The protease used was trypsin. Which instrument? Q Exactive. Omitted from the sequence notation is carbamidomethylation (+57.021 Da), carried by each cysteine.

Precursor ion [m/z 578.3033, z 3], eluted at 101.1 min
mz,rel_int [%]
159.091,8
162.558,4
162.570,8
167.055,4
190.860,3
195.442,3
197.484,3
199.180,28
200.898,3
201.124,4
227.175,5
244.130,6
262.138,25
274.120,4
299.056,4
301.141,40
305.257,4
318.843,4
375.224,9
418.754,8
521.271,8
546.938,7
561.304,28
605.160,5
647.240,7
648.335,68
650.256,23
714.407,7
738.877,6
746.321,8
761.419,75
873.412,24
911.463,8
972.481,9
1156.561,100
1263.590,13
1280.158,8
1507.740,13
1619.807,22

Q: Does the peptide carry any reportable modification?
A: The answer is no.

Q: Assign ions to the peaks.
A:
262.138  y2+ +DK
375.224  y3+ +L
561.304  y4+ +W
648.335  y5+ +S
761.419  y6+ +I
1619.807  y13+
227.175  b2+ +IL
873.412  b7+
972.481  b8+ +V
244.130  y2-H2O+
199.180  a2+
201.124  internal IS
274.120  internal SW
159.091  W immonium

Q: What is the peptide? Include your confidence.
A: ILDKCNEVISWLDK
Match probability: 0.99

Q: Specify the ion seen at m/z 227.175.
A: That's b2+ at m/z 227.175, in other words the first 2 residues (IL), charge 1+.